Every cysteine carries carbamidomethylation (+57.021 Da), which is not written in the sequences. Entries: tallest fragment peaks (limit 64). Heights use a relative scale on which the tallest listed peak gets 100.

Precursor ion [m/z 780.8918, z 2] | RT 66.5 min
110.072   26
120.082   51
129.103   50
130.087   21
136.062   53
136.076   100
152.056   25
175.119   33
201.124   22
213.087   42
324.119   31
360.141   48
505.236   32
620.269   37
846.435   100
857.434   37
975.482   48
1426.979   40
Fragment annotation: 175.119 is y1+, 213.087 is b2-H2O+, 360.141 is b3+, 505.236 is y4+, 620.269 is y5+, 846.435 is y7+, 975.482 is y8+
Top hit: ETEILEILDENSR
Match probability: 99%
Other possibilities: none
PTMs: none
Calculated monoisotopic mass: 1559.7679 Da
Error: +0.7 ppm
Bonds covered: 6 of 12
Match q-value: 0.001
Species: Bacillus subtilis
Precursor neutral mass: 1559.769 Da
Residues the ladder does not order: E1-E3, E10-S12

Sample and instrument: Source organism: Bacillus subtilis. Conditions of this sample: extract: phosphopeptide enrichment. Cleavage enzyme: trypsin. Mass spectrometer used: TripleTOF 5600.